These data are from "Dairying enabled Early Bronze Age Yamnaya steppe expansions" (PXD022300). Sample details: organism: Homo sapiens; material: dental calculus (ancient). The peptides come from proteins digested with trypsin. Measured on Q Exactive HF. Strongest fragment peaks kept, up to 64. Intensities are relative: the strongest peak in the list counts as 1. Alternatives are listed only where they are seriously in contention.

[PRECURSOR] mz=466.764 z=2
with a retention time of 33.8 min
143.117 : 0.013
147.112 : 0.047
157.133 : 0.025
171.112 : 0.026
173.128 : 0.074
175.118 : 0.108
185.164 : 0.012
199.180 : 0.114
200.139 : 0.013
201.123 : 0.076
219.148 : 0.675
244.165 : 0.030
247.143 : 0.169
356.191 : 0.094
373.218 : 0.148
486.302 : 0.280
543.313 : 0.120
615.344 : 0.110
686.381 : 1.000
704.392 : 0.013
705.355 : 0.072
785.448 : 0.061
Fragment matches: 175.118 [y1+ +R]; 373.218 [y3+ +PT]; 486.302 [y4+ +I]; 615.344 [y5+ +E]; 686.381 [y6+ +A]; 785.448 [y7+ +V]; 247.143 [b2+ +FV]; 356.191 [y3-NH3+]; 219.148 [a2+]; 143.117 [VA-CO internal]; 171.112 [VA internal]
Peptide call: FVAEIPTR (prob. 99%)
Modified residues: none
Molecular formula: C43H69N11O12
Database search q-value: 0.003
Precursor neutral mass: 931.513 Da